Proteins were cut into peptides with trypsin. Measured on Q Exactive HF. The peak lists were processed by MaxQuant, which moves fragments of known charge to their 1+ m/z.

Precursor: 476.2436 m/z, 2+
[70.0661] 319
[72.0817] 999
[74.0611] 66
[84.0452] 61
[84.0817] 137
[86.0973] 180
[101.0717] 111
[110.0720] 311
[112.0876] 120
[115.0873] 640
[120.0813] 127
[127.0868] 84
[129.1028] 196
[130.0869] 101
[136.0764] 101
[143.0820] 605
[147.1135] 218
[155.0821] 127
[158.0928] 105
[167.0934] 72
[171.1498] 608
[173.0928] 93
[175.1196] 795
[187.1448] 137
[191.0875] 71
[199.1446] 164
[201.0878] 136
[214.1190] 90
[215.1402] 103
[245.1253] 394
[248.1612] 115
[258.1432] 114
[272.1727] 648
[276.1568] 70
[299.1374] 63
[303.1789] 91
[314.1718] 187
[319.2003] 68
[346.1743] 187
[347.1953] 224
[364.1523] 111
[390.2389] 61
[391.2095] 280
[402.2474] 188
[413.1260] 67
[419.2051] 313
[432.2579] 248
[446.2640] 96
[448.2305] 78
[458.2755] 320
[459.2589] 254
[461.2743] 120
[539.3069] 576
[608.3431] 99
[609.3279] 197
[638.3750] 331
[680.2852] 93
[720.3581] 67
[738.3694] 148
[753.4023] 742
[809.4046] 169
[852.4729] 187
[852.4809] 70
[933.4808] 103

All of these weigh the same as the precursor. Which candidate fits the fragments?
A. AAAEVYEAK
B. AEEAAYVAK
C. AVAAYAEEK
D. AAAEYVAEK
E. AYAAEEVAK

Option D, AAAEYVAEK. Matching b and y ions: 7 for A, 2 for B, 2 for C, 9 for D and 2 for E.

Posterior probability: 0.99
Marked peaks: immonium V = 72.0817, immonium E-H2O = 84.0452, immonium K-NH3 = 84.0817, a(2) = 115.0873, y(1)-H2O = 129.1028, y(1)-NH3 = 130.0869, immonium Y = 136.0764, b(2) = 143.0820, y(1) = 147.1135, b(3) = 214.1190, y(2)-H2O = 258.1432, y(2) = 276.1568, y(3) = 347.1953, AEY internal = 364.1523, y(4) = 446.2640, y(5) = 609.3279, y(6)-H2O = 720.3581, y(6) = 738.3694, y(7) = 809.4046